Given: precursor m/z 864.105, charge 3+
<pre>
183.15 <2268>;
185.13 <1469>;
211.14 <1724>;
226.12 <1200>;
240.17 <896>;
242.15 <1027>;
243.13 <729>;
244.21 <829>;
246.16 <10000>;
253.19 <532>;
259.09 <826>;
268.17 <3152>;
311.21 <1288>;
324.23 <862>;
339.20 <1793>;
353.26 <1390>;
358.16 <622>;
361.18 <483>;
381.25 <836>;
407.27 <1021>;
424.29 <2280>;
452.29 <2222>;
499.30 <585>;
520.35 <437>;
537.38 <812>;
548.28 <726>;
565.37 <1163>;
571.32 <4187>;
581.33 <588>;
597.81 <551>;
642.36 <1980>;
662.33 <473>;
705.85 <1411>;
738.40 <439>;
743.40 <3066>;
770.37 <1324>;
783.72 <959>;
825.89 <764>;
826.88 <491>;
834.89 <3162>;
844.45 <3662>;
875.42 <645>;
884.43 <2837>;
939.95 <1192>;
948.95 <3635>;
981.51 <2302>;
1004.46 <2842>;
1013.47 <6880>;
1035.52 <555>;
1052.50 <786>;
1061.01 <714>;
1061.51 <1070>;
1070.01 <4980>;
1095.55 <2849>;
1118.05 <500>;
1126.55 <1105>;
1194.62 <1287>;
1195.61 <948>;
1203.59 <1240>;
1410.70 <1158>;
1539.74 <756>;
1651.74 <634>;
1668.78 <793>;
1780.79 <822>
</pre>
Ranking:
1. LAGPLLEEVEESEVNHTTAPIDAR	very high, 99%
Modifications: none; Theoretical neutral mass: 2589.2922 Da; Explained intensity: 90%; Precursor neutral mass: 2589.293 Da
Fragment annotation: 183.15 (internal-PL-CO), 185.13 (b2), 211.14 (internal-PL), 226.12 (internal-AGP), 242.15 (b3), 243.13 (internal-LE), 246.16 (y2), 259.09 (internal-EE), 268.17 (internal-GPL), 311.21 (a4), 324.23 (internal-PLL), 339.20 (b4), 358.16 (internal-EEV), 361.18 (y3), 381.25 (internal-GPLL), 424.29 (a5), 452.29 (b5), 537.38 (a6), 548.28 (y10^2), 565.37 (b6), 571.32 (y5), 597.81 (y11^2), 642.36 (y6), 662.33 (y12^2), 705.85 (y13^2), 743.40 (y7), 770.37 (y14^2), 783.72 (y21^3), 825.89 (y15-H2O^2), 834.89 (y15^2), 844.45 (y8), 875.42 (y16-H2O^2), 884.43 (y16^2), 939.95 (y17-H2O^2), 948.95 (y17^2), 981.51 (y9), 1004.46 (y18-H2O^2), 1013.47 (y18^2), 1061.01 (y19-H2O^2), 1061.51 (y19-NH3^2), 1070.01 (y19^2), 1095.55 (y10), 1118.05 (y20-NH3^2), 1126.55 (y20^2), 1194.62 (y11), 1203.59 (y22^2), 1410.70 (y13), 1539.74 (y14), 1651.74 (y15-NH3), 1668.78 (y15)

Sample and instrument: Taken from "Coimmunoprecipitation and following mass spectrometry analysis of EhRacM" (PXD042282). The sample analysed here came from Entamoeba histolytica HM-1:IMSS. DSP crosslinking, anti-HA agarose immunoprecipitation, HA-peptide elution; SP3 cleanup, reduction/alkylation, on-bead trypsin digestion; nanoLC C18 reverse-phase, Orbitrap Fusion Lumos DDA with HCD; Mascot/Scaffold search. Conditions of this sample: strain: HM-1:IMSS; material: trophozoites; genotype: HA-EhRacM overexpression; treatment: DSP crosslinking; medium: BIS medium; extract: anti-HA co-immunoprecipitation eluate. The peptides come from proteins digested with trypsin. The mass spectrometer was Orbitrap Fusion Lumos.